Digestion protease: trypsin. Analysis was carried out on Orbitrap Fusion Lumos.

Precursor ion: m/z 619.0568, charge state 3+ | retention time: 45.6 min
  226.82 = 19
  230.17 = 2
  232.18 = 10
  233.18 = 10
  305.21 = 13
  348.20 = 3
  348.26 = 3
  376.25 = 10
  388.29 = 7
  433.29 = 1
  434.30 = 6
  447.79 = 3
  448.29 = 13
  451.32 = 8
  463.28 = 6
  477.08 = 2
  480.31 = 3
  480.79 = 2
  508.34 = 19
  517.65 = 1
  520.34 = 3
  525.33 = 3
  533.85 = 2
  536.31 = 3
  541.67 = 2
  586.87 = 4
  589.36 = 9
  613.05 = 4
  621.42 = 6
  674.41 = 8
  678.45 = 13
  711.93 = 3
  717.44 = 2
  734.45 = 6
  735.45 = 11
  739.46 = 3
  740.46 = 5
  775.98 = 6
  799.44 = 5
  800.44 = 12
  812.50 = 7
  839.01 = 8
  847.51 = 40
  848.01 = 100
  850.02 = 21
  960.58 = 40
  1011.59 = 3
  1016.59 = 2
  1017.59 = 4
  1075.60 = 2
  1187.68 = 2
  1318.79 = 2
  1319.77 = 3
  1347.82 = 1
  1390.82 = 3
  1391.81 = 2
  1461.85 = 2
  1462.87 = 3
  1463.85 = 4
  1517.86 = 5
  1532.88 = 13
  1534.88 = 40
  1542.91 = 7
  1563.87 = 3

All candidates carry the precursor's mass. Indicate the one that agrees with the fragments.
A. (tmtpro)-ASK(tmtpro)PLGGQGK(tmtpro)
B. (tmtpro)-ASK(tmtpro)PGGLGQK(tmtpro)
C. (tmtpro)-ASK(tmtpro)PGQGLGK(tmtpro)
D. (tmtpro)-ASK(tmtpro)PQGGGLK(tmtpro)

Candidate C. The b and y ions that match come to 10 for A, 8 for B, 14 for C and 10 for D.

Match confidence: 0.99
Marked peaks: 305.21 whole tag | 348.26 a1 | 376.25 b1 | 434.30 y1-17 | 448.29 b3^2+ | 451.32 y1 | 463.28 b2 | 480.79 y7^2+ | 508.34 y2 | 525.33 b5^2+ | 589.36 b6^2+ | 613.05 parent-18^3+ | 621.42 y3 | 674.41 b8^2+ | 678.45 y4 | 740.46 y9^2+ | 960.58 y7 | 1347.82 b8